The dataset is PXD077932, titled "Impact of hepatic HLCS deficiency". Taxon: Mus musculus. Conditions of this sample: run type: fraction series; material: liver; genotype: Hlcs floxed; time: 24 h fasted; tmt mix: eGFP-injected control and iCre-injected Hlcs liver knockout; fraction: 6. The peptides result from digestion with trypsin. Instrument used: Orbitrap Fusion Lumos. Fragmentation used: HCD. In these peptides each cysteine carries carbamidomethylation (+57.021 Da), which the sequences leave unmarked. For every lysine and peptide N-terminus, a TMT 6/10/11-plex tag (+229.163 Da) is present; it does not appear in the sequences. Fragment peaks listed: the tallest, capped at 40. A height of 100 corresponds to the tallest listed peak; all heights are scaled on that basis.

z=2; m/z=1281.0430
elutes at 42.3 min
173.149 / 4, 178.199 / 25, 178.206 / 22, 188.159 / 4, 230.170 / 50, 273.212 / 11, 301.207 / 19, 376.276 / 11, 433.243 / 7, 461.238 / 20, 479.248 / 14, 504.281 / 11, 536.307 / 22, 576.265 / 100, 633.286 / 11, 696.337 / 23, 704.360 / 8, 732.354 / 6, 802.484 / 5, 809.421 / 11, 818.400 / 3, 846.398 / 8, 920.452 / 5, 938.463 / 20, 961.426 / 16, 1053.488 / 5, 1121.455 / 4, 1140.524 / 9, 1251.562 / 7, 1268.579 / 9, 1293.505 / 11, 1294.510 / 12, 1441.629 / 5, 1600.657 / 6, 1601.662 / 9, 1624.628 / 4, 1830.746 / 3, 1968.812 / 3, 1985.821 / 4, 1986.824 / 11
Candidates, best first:
#1 ACN(+0.98)GVNDCGDQSDELCCK (0.99)
Mods: deamidation on N3
Chemical formula: C93[13C]8H163N27[15N]2O40S4
Calculated mass: 2560.0704 Da
Precursor error: +0.4 ppm
Matched intensity: 79%
Source protein: Complement factor I (Cfi, Q61129)
Position in protein: 245-262
Species: Mus musculus
Measured neutral mass: 2560.071 Da
Order not fixed by the main ion series: G9-D10
Assigned peaks: 576.265 (b3), 230.170 (tag ion), 696.337 (y3), 536.307 (y2), 461.238 (b2), 938.463 (y5), 301.207 (b1), 961.426 (b7), 1294.510 (b10 isotope), 376.276 (y1), 809.421 (y4), 1293.505 (b10), 273.212 (a1), 633.286 (b4), 1601.662 (y11 isotope), 1268.579 (y8), 1140.524 (y7), 704.360 (a5), 846.398 (b6), 433.243 (a2), 1251.562 (y8-NH3), 732.354 (b5), 1600.657 (y11), 1053.488 (y6), 920.452 (y5-H2O), 1985.821 (y15), 1121.455 (b8), 818.400 (a6)